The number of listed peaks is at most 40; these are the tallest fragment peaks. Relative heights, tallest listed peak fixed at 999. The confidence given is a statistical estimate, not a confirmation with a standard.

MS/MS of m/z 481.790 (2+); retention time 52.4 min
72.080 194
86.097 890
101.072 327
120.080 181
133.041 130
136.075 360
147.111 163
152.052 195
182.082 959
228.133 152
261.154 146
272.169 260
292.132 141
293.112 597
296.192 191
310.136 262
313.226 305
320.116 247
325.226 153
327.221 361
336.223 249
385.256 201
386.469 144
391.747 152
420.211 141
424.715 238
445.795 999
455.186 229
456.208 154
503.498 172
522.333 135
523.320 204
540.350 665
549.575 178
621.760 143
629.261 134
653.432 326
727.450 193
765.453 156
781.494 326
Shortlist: {"KALNLIQY": "very likely, 90%"}
Molecular formula: C45H75N11O12
Monoisotopic mass: 961.5597 Da
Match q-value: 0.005
Protein match: Hsp70-binding protein 1 (L484_009458, W9RWP5)
Peak identities: y1 (182.082); y2 (310.136); b3 (313.226); b5 (540.350); b6 (653.432); b6^2 (327.221); b7 (781.494); y2-H2O (292.132); y2-NH3 (293.112); b3-NH3 (296.192); b5-H2O (522.333); b5-NH3 (523.320); internal LN (228.133); immonium L/I (86.097); immonium Q (101.072); immonium Y (136.075)

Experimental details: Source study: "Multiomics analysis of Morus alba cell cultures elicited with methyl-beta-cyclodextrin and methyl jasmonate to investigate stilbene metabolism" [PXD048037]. The sample analysed here came from Morus alba. Morus alba cell suspension cultures were elicited with methyl-beta-cyclodextrin plus methyl jasmonate to study stilbene biosynthesis. Elicited and control cultures were sampled over a time course, and label-free proteomics was run at 24, 48 and 72 hours alongside RNA-seq used to reannotate the genome. Protease: trypsin. The instrument in this experiment was 6550 iFunnel Q-TOF LC/MS; ions were fragmented by CID.